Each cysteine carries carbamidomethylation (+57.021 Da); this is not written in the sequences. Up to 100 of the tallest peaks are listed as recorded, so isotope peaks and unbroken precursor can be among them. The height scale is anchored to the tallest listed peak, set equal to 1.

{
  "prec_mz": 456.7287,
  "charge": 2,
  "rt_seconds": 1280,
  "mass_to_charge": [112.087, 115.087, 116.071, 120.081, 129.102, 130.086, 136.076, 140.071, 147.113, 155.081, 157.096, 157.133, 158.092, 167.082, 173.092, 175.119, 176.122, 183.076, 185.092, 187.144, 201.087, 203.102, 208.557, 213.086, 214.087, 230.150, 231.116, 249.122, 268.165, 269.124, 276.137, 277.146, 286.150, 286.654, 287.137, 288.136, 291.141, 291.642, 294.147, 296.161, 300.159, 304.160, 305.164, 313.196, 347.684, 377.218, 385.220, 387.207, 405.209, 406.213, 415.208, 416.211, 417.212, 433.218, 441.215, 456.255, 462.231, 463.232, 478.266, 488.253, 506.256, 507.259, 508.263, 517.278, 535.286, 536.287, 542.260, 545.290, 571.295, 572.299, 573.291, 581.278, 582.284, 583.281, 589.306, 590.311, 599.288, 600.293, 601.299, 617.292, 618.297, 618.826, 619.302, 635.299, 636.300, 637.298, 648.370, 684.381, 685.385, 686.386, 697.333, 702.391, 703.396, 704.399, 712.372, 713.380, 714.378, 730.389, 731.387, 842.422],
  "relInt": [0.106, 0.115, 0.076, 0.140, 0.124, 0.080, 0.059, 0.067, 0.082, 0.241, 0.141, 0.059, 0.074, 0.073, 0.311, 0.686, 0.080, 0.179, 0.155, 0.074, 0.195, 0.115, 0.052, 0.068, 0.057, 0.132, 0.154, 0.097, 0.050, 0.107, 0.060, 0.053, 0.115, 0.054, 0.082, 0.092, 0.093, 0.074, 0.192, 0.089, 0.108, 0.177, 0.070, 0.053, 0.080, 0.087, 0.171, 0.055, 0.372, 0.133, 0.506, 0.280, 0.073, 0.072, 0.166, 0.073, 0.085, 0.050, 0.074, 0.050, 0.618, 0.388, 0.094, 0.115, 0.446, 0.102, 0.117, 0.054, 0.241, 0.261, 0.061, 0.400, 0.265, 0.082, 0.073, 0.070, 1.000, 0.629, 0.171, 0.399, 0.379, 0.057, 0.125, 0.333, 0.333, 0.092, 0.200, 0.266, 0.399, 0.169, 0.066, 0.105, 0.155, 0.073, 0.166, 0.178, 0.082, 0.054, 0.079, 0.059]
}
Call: EALGTFM[Oxidation]K (prob. 0.99)
Modified residues: oxidation on M7 | Molecular formula: C40H65N9O13S | Monoisotopic mass: 911.4423 Da | Error: +0.6 ppm | Matched intensity: 34% | Cleavages seen: 6 of 7 | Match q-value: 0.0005 | Stretches of unproven order: E1-A2
Fragment annotation:
120.081,imm F
129.102,y1-18
130.086,y1-17
147.113,y1
173.092,a2
183.076,b2-18
201.087,b2
230.150,y2-64
276.137,y2-18
291.141,y5-18^2
291.642,y5-18^2+i
294.147,y2
296.161,b3-18
347.684,y6-18^2
377.218,y3-64
441.215,y3
478.266,y4-64
535.286,y5-64
536.287,y5-64+i
542.260,y4
581.278,y5-18
582.284,y5-18+i
599.288,y5
600.293,y5+i
601.299,y5+2i
648.370,y6-64
712.372,y6

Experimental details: Peptides were generated by digestion with trypsin. Spectra were acquired by HCD fragmentation; the instrument was Q Exactive.